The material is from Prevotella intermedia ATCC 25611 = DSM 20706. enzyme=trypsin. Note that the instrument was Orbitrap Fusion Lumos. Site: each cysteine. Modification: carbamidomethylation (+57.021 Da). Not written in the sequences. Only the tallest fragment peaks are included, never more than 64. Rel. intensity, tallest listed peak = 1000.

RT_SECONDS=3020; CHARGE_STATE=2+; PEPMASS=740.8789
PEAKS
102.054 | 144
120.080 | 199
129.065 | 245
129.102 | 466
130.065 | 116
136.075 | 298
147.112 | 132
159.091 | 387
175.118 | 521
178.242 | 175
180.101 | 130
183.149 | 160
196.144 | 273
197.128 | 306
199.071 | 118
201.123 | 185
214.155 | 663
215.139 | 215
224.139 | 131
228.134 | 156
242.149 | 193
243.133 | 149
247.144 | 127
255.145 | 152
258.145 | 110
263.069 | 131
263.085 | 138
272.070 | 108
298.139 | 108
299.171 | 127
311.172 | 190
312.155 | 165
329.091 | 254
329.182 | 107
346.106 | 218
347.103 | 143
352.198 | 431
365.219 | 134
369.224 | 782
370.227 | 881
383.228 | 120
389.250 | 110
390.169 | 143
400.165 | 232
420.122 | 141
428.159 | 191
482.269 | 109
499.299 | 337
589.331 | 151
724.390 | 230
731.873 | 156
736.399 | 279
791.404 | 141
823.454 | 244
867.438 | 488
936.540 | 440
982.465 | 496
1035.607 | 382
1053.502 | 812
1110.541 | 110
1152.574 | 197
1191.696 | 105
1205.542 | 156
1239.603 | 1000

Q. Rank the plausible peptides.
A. QISVADMFAETIR (prob. 0.99)

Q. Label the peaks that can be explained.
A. 102.054 immonium E, 120.080 immonium F, 175.118 y1, 214.155 a2, 224.139 b2-H2O, 242.149 b2, 258.145 SVA internal, 311.172 b3-H2O, 312.155 b3-NH3, 329.182 b3, 389.250 y3, 589.331 y5, 731.873 precursor-H2O++, 736.399 y6, 867.438 y7, 982.465 y8, 1053.502 y9, 1152.574 y10, 1239.603 y11

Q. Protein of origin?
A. ribose-phosphate diphosphokinase (CTM46_06090, A0A2D3LKB8), residues 286 to 298 (shared; other genes: 3).

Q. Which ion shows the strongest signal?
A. You are looking at y11 at m/z 1239.603, which corresponds to the last 11 residues (SVADMFAETIR), charge 1+.

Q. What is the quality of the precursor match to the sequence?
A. The error is +2.8 ppm relative to the theoretical m/z of 740.8769.

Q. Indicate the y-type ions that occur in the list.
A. y1, y3, y5, y6, y7, y8, y9, y10 and y11.